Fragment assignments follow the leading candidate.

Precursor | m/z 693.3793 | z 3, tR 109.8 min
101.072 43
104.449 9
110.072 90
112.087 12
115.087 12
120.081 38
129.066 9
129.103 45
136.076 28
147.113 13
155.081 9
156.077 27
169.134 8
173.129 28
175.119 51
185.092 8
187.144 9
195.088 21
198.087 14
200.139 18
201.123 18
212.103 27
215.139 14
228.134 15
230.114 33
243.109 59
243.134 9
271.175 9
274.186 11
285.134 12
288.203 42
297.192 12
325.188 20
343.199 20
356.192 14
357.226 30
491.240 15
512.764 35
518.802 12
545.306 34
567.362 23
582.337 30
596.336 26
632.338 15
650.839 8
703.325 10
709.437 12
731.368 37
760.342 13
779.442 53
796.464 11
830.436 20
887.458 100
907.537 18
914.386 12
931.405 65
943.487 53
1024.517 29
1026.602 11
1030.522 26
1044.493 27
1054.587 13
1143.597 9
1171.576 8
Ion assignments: 175.119 y1 +R, 288.203 y2 +L, 545.306 y4 +QE, 731.368 y6 +AD, 830.436 y7 +V, 887.458 y8 +G, 1024.517 y9 +H, 512.764 y9^2+, 1171.576 y10 +F, 201.123 b2 +SL, 357.226 b3 +R, 567.362 b5 +PL, 779.442 b7 +PD, 907.537 b8 +K, 596.336 b10^2+ +FH, 271.175 y2-NH3, 518.802 b9-H2O^2+, 173.129 a2, 195.088 internal-HG, 215.139 internal-EL-CO, 228.134 internal-GVA, 243.134 internal-EL, 285.134 internal-FH, 101.072 imm. Q, 110.072 imm. H, 112.087 imm. R-NH3, 120.081 imm. F
Match: SLRPLPDKFHGVADQELR
Confidence: secure, 99%
Also possible: none in contention
Chemical formula: C92H148N28O27; Cleavages seen: 12 of 17; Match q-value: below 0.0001; From protein: Lysine--tRNA ligase (lysS, Q7WK46); Precursor neutral mass: 2077.116 Da; Residues whose order the peaks leave open: S1-L2, P4-L5, P6-D7, A13-D14, Q15-E16

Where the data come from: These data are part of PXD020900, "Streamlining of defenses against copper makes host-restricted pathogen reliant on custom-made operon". Sample from Bordetella bronchiseptica. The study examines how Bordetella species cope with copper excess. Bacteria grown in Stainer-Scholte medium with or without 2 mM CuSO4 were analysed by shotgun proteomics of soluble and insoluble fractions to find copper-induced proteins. Digestion was done with trypsin. The instrument was Q Exactive.